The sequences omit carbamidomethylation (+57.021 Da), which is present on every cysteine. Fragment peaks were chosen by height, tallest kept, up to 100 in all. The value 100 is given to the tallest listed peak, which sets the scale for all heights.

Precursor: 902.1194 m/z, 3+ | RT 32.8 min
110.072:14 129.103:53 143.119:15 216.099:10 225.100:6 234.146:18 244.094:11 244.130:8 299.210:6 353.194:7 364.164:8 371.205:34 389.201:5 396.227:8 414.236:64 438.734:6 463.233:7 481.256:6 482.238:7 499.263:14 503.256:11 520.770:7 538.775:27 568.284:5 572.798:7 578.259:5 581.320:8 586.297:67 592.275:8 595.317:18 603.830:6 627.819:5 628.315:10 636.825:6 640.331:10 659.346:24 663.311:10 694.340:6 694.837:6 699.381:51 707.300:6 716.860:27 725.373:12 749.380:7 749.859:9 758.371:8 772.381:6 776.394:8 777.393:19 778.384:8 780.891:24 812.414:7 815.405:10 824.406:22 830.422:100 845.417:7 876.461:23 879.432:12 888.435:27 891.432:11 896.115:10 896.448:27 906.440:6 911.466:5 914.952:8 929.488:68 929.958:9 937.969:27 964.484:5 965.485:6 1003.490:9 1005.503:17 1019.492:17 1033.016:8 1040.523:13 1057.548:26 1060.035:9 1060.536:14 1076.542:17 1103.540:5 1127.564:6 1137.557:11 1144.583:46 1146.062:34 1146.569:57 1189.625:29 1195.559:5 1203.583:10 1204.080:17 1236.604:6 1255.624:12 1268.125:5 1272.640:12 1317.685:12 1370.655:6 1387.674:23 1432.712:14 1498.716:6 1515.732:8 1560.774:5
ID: GLKDPEHVEALQDQSQVMLSQHSK
Confidence: 99%
Modified residues: none; Calculated mass: 2703.3286 Da; Explained intensity: 91%; Backbone bonds with an ion: 20 of 23; Protein match: Photoreceptor-specific nuclear receptor (NR2E3, Q9Y5X4); Protein positions: 335-358; Species: Homo sapiens; Neutral mass: 2703.336 Da; Order not shown by the fragments: G1-L2, P5-E6, S23-K24
Peak assignments:
234.146: y2
371.205: y3
499.263: y4
586.297: y5
699.381: y6
830.422: y7
929.488: y8
1057.548: y9
1144.583: y10
572.798: y10++
1272.640: y11
636.825: y11++
1387.674: y12
694.340: y12++
1515.732: y13
758.371: y13++
914.952: y16++
964.484: y17++
1033.016: y18++
1146.062: y20++
1203.583: y21++
845.417: y22+++
299.210: b3
414.236: b4
640.331: b6
777.393: b7
389.201: b7++
876.461: b8
438.734: b8++
1005.503: b9
503.256: b9++
1076.542: b10
538.775: b10++
1189.625: b11
595.317: b11++
1317.685: b12
659.346: b12++
1432.712: b13
716.860: b13++
1560.774: b14
780.891: b14++
824.406: b15++
888.435: b16++
937.969: b17++
1003.490: b18++
1060.035: b19++
1103.540: b20++
129.103: y1-H2O
353.194: y3-H2O
481.256: y4-H2O
482.238: y4-NH3
568.284: y5-H2O
812.414: y7-H2O
1040.523: y9-NH3
520.770: y9-NH3++
1127.564: y10-NH3
1255.624: y11-NH3
627.819: y11-H2O++
628.315: y11-NH3++
749.859: y13-NH3++
906.440: y16-NH3++
1137.557: y20-NH3++
396.227: b4-H2O
772.381: b14-NH3++
815.405: b15-H2O++
879.432: b16-H2O++
143.119: a2
896.115: precursor-H2O+++
896.448: precursor-NH3+++
216.099: internal-QS
225.100: internal-HS
244.094: internal-QD
244.130: internal-KD
364.164: internal-PEH
463.233: internal-PEHV
592.275: internal-PEHVE
663.311: internal-PEHVEA
110.072: imm H
694.837: y12++ 13C
1060.536: b19++ 13C
1146.569: y20++ 13C
1204.080: y21++ 13C

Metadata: Organism: Homo sapiens. Digestion of the proteins employed trypsin. Fragmentation type: HCD.